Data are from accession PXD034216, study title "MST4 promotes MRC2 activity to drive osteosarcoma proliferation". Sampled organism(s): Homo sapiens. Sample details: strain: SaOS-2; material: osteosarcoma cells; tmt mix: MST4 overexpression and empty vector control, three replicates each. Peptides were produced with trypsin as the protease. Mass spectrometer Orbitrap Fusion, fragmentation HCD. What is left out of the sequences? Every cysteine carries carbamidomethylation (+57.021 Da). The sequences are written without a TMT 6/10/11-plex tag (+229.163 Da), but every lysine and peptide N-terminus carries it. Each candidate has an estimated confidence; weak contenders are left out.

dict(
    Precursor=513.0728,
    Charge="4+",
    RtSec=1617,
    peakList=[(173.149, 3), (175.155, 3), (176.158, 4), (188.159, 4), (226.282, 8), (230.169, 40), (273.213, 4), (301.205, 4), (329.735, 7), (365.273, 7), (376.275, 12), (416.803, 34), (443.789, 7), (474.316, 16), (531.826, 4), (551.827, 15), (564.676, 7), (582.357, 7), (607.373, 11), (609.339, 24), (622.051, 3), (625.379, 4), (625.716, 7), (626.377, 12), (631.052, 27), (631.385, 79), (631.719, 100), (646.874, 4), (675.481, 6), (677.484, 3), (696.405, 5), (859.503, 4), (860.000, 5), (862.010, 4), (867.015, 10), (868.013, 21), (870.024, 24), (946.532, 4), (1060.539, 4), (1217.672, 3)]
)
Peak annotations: 230.169 [whole tag]; 273.213 [a1]; 301.205 [b1]; 329.735 [b2 2+]; 376.275 [y1]; 416.803 [y3 2+]; 443.789 [b4 2+]; 474.316 [y4 2+]; 531.826 [y5 2+]; 551.827 [b6 2+]; 582.357 [y6 2+]; 609.339 [b7 2+]; 646.874 [y7 2+]; 696.405 [y8 2+]; 1217.672 [b7]
Call: AKVETDDVKK
Assignment confidence: high, 99%
Other possibilities: none close
Modified residues: only the fixed ones; Formula: C80[13C]16H165N17[15N]4O26; Monoisotopic mass: 2048.2653 Da; Error: -1.6 ppm; Explained intensity: 34%; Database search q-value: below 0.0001; Protein: CD2-associated protein (CD2AP, Q9Y5K6); Location: 571-580; Protein's organism: Homo sapiens; Residues the ladder does not order: V8-K9